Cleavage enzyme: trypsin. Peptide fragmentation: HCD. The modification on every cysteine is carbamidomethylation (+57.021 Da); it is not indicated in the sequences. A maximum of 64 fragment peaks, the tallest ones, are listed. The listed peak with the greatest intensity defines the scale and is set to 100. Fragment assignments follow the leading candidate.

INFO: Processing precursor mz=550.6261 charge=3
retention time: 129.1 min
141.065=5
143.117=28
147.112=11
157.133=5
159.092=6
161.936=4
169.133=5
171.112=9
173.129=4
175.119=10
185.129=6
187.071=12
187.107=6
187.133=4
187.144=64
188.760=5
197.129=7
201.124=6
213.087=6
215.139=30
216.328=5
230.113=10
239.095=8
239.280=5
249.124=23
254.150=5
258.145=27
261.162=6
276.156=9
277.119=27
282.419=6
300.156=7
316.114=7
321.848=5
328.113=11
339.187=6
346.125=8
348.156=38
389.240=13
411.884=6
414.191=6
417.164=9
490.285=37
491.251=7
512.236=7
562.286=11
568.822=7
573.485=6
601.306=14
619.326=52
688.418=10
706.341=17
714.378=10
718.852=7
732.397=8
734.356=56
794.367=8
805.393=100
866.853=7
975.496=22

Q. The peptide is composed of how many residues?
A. Its length is 15 residues.

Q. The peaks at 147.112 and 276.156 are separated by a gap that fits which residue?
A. The separation is 129.044, consistent with glutamate (E) at residue mass 129.043.

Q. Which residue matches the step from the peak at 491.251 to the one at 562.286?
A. gap=71.035; residue=alanine (A); residue mass=71.037

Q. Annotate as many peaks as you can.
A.
y1 +K 147.112
y2 +E 276.156
y3 +I 389.240
y4 +T 490.285
y5 +E 619.326
y6 +D 734.356
y7 +A 805.393
y9 +GI 975.496
b2 +TL 215.139
b4 +FE 491.251
b5 +A 562.286
b7 +IG 732.397
y2-H2O 258.145
b2-H2O 197.129
b7-H2O 714.378
a2 187.144
int. IG-CO 143.117
int. AI-CO 157.133
int. IG 171.112
int. AI 185.129
int. AD 187.071
int. FE-CO 249.124
int. LF 261.162
int. FE 277.119
int. IAD 300.156
int. ADE 316.114
int. DET-H2O 328.113
int. DET 346.125
int. FEA 348.156
int. ADET 417.164

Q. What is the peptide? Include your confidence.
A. TLFEAIGIADETIEK (confidence 0.99)

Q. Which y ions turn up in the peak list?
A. y1, y2, y3, y4, y5, y6, y7 and y9.

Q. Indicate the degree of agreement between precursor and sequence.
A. Referenced to the computed m/z of 550.6259, the error is +0.3 ppm.